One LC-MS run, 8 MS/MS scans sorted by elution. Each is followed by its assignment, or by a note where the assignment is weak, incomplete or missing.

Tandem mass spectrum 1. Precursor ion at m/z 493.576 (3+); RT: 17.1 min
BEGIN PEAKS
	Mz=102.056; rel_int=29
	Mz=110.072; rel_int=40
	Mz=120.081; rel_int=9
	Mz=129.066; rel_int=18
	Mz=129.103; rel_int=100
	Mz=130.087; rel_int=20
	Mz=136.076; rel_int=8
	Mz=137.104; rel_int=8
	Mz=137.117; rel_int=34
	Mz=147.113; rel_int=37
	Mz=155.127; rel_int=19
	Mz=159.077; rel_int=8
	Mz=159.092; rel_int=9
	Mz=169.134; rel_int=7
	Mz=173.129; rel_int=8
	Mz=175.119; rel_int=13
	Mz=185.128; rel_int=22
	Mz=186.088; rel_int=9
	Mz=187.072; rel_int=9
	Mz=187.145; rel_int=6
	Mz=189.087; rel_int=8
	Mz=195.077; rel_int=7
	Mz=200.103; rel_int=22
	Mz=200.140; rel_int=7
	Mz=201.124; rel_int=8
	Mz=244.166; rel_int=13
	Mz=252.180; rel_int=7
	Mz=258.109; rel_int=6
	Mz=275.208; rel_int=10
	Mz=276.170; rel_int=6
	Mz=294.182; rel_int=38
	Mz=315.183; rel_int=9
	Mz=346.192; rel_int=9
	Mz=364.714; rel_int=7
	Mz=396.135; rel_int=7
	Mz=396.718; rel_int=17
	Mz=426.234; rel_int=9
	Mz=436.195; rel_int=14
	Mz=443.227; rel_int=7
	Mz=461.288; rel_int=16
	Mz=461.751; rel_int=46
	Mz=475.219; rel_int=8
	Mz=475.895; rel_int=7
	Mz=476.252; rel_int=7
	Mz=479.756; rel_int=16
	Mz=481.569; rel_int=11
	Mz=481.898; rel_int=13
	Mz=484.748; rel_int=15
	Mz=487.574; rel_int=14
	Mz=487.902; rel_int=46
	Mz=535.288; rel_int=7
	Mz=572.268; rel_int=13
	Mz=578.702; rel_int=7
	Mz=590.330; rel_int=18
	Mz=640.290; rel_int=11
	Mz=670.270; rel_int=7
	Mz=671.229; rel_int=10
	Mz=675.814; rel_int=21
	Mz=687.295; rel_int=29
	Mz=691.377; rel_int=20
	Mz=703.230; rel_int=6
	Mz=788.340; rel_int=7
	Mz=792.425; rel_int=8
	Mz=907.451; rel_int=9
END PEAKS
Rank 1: no peptide assigned
Measured neutral mass: 1477.706 Da

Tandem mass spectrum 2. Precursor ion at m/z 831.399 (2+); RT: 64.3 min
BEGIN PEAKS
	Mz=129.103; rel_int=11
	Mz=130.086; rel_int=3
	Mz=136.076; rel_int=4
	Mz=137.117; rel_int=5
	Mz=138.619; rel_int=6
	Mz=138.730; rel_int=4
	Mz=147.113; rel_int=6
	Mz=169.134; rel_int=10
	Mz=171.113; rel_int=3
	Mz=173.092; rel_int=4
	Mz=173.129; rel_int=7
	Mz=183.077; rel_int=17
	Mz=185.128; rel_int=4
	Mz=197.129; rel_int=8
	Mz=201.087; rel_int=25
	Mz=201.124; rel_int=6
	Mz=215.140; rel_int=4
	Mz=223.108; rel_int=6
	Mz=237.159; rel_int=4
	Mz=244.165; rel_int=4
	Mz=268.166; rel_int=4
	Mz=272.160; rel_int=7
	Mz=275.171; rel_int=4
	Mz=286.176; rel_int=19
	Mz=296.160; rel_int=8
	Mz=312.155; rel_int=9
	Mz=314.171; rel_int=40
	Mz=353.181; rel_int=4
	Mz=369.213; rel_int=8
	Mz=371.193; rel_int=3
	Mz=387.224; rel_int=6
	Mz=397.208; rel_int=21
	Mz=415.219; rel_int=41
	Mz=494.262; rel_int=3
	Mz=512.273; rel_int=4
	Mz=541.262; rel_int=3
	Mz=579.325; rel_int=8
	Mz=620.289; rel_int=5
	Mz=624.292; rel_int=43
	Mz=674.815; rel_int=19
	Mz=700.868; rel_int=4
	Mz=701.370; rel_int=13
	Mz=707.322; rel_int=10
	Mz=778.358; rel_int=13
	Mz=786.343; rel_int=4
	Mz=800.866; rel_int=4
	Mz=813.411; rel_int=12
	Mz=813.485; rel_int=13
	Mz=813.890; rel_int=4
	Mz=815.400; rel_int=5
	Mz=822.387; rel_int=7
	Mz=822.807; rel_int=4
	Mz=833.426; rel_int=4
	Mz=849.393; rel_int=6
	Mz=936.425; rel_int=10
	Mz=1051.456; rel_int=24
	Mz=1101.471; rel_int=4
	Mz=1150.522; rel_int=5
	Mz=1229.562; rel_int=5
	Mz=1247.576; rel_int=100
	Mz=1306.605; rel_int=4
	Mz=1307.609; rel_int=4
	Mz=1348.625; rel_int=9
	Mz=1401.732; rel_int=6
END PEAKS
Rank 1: unidentified
Measured neutral mass: 1660.783 Da

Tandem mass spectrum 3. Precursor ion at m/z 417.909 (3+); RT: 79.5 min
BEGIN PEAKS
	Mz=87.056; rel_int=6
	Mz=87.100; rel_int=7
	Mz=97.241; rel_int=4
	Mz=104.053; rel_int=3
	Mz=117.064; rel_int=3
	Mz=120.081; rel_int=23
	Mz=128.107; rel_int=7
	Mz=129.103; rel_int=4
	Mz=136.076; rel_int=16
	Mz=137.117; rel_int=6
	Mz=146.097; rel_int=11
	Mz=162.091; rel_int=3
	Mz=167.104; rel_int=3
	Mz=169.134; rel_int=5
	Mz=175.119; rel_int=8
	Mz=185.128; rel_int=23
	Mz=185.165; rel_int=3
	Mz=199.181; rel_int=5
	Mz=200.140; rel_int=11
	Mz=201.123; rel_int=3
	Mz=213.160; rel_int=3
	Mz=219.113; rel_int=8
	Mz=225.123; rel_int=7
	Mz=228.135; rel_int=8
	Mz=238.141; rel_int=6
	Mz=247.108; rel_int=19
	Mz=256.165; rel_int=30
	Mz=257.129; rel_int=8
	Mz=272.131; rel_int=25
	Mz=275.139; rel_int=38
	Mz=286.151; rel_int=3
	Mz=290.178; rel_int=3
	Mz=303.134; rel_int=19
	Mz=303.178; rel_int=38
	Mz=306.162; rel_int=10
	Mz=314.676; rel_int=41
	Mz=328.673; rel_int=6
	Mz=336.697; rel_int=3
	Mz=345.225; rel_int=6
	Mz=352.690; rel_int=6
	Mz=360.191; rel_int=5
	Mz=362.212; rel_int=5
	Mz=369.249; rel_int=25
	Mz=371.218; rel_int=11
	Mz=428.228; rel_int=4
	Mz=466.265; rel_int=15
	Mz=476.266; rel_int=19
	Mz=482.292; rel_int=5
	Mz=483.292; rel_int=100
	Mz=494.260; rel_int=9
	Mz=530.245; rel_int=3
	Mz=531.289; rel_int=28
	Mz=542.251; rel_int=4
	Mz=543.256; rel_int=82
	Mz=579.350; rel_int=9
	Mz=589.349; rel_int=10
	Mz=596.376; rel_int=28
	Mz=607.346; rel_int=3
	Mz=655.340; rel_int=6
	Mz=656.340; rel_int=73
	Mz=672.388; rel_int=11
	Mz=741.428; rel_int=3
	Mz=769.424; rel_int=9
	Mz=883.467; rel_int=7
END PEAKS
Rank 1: no peptide assigned
Measured neutral mass: 1250.705 Da

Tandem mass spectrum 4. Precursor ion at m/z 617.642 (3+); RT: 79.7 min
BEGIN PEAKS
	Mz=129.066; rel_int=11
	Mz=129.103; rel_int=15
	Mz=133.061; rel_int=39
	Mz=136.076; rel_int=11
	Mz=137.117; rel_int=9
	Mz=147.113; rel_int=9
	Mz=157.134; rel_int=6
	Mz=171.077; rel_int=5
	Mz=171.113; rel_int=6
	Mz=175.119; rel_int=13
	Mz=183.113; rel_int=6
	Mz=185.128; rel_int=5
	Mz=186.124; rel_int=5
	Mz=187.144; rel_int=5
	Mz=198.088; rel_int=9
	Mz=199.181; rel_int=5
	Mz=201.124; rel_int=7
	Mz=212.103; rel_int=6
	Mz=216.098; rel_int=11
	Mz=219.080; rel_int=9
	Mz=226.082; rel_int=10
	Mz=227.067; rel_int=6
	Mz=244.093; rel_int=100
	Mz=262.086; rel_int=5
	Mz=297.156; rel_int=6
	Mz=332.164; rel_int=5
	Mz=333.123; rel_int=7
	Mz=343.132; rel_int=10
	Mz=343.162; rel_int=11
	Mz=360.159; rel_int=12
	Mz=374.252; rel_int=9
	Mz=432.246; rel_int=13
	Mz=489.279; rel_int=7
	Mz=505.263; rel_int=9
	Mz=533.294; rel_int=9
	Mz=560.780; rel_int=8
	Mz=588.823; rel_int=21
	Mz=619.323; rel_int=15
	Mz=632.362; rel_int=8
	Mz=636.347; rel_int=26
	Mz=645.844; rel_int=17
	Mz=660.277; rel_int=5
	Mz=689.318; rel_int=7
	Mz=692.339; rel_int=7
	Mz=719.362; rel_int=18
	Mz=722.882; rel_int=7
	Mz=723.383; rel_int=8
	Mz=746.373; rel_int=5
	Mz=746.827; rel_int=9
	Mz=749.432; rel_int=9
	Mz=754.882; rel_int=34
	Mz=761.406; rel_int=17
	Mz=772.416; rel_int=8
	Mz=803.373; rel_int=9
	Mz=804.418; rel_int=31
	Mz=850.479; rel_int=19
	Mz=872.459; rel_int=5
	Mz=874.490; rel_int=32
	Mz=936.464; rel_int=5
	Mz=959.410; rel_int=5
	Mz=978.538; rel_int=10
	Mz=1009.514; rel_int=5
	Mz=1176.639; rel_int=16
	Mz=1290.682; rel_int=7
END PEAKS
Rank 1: no reliable match
Measured neutral mass: 1849.904 Da

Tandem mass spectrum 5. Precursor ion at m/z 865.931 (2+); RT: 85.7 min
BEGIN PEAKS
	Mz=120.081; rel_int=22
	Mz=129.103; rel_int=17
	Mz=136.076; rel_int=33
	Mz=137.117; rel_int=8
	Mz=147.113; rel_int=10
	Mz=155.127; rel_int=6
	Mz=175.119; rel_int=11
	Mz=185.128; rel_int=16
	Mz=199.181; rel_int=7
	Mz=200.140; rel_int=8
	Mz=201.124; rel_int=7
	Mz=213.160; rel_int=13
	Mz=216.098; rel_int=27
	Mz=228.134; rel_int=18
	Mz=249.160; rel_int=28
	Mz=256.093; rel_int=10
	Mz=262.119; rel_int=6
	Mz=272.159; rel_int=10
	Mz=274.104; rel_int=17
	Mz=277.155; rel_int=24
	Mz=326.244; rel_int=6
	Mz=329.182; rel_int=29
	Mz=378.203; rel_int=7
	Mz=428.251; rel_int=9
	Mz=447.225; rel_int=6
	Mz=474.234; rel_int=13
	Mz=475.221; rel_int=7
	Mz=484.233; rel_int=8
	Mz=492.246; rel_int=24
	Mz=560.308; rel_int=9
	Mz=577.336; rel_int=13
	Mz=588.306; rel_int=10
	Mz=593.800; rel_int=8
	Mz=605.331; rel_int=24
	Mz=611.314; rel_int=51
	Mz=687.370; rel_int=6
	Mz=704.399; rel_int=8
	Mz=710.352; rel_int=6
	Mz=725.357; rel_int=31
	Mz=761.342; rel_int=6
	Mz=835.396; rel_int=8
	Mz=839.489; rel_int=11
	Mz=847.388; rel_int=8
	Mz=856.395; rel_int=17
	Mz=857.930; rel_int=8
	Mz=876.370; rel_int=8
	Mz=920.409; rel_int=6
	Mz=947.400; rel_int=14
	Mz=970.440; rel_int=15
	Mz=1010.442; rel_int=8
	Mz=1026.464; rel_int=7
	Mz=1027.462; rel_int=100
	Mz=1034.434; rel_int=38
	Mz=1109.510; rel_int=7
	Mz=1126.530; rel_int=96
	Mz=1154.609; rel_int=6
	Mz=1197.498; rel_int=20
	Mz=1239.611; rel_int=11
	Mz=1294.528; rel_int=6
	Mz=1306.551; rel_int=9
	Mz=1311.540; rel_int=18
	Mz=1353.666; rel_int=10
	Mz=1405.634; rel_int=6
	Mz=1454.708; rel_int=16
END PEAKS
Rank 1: no confident match
Measured neutral mass: 1729.847 Da

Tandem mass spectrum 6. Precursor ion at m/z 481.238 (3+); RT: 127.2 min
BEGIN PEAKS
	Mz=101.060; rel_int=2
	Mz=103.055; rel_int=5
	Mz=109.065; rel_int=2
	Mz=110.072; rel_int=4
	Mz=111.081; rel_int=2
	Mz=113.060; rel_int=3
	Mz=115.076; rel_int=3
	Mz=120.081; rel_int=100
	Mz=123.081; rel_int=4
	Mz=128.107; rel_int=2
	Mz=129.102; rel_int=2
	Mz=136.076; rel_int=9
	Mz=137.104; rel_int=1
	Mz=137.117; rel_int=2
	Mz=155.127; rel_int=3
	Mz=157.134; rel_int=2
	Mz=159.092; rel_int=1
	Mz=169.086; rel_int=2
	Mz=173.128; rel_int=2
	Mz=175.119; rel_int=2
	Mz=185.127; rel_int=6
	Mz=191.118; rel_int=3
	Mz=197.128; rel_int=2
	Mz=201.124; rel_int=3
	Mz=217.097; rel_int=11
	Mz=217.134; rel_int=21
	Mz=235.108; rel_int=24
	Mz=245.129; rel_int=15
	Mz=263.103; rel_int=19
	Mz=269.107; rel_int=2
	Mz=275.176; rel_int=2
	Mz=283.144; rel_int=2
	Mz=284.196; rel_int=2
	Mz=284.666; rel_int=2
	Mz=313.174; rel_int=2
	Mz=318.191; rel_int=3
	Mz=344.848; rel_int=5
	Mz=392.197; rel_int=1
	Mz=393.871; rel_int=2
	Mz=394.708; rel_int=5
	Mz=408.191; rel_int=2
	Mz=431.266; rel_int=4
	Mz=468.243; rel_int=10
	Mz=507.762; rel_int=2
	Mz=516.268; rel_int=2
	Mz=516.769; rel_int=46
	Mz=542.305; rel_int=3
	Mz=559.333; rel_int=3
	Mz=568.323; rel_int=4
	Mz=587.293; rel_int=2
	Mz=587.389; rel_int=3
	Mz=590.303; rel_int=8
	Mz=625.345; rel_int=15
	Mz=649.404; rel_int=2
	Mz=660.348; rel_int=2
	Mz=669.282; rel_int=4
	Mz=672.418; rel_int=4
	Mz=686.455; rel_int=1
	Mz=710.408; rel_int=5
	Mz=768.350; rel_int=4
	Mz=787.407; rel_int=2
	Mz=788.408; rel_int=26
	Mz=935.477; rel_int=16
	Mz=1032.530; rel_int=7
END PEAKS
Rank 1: unknown
Measured neutral mass: 1440.692 Da

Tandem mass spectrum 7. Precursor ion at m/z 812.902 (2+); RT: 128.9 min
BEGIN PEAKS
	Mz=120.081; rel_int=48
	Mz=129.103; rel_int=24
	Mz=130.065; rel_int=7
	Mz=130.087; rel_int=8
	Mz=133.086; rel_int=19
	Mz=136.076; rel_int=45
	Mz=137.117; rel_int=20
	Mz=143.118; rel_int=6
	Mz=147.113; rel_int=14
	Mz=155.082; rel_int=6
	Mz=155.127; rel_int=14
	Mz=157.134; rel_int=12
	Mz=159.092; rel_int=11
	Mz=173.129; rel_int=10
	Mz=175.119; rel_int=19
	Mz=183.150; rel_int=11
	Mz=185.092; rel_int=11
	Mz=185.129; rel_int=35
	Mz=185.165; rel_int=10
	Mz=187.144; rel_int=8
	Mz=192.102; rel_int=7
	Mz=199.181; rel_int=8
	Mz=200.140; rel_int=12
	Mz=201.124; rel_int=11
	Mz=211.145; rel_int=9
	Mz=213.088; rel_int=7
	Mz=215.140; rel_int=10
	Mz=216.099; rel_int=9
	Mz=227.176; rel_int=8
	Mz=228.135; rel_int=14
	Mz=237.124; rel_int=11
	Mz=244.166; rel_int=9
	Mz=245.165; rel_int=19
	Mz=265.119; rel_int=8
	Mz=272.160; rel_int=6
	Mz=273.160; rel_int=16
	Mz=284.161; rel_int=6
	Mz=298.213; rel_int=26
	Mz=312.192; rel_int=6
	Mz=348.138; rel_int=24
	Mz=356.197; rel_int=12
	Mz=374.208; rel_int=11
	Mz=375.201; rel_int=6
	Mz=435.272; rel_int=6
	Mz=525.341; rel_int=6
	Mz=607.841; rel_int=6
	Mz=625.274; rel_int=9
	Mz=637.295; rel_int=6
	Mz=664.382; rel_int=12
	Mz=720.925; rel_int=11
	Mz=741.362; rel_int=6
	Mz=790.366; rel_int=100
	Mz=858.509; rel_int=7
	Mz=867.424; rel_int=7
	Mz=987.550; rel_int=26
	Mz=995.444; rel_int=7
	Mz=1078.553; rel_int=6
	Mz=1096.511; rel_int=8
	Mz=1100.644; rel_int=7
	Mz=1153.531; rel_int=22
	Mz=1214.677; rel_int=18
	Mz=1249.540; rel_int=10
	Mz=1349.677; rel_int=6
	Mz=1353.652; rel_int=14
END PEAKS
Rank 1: unidentified
Measured neutral mass: 1623.789 Da

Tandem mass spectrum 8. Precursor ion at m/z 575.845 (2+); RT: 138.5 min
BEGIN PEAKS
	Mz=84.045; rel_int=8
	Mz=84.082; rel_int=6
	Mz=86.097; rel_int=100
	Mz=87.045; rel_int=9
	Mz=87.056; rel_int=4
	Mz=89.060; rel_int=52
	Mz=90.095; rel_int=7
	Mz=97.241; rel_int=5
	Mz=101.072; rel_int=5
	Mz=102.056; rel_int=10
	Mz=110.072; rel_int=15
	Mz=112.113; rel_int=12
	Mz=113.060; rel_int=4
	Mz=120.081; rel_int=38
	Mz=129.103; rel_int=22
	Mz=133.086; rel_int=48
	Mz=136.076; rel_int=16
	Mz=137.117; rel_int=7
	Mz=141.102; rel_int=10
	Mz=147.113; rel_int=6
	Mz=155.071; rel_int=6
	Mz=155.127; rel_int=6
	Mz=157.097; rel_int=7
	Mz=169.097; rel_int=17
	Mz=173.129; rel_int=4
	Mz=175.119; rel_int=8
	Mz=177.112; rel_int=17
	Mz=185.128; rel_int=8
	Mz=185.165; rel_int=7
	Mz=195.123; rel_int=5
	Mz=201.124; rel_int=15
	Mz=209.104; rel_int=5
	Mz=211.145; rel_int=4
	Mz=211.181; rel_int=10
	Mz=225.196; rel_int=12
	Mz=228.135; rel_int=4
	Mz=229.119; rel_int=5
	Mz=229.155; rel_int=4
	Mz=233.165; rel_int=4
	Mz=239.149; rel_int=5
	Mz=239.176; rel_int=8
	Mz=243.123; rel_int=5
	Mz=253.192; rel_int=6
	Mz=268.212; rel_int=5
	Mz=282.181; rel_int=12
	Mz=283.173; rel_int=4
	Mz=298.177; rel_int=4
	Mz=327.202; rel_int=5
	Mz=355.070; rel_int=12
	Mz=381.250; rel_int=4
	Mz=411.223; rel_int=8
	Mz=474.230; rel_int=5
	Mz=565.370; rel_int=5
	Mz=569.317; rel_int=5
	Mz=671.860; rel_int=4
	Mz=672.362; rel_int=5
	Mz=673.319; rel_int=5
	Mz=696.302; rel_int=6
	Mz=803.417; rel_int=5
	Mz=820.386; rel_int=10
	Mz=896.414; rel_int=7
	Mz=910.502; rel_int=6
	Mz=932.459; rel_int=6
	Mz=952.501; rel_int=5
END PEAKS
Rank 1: no confident match
Measured neutral mass: 1149.675 Da

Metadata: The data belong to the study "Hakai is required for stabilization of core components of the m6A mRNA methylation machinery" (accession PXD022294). The biological source of the sample is Drosophila melanogaster. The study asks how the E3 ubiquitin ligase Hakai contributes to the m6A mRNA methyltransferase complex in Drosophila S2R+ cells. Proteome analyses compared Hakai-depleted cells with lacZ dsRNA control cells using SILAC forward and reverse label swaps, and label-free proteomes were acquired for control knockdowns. Sample details: strain: S2R+; material: cells; silac mix: Hakai knockdown (heavy) vs lacZ control knockdown (light), forward. Digestion protease: trypsin. Acquired on Q Exactive Plus with HCD.